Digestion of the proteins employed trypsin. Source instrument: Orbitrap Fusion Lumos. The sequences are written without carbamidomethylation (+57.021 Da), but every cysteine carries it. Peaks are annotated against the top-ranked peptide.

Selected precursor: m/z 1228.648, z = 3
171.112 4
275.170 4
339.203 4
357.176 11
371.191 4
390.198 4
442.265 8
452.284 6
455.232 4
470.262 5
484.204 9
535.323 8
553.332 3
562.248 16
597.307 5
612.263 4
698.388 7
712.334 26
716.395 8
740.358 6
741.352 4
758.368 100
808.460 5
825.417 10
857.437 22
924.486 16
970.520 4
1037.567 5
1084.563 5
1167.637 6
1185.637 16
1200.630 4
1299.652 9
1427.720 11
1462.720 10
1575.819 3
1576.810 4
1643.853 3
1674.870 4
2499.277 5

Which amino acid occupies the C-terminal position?
K (lysine).

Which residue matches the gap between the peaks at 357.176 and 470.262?
Taking the difference yields 113.086, in agreement with leucine or isoleucine (L/I), residue mass 113.084.

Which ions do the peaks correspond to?
b2+	171.112
y2+	275.170
internal-GIPA	339.203
b4+	357.176
internal-AADI	371.191
y3+	390.198
a5+	442.265
internal-PAGLL	452.284
internal-PPLM[Oxidation]	455.232
b5+	470.262
internal-PVGDD	484.204
internal-PAGLLT	553.332
y5+	562.248
internal-PPLM[Oxidation]AA	597.307
internal-PVGDDQ	612.263
y7-H2O+	740.358
y7+	758.368
b9+	808.460
y8+	857.437
y9+	970.520
y10+	1084.563
b12-H2O+	1167.637
y12+	1299.652
y13+	1462.720
y15+	1674.870

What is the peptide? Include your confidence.
1) AVEGIPAGLLTYPPLM[Oxidation]AADIVLYNTNIVPVGDDQK	99%

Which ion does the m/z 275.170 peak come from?
It is y2+ at m/z 275.170: the last 2 residues (QK), charge 1+.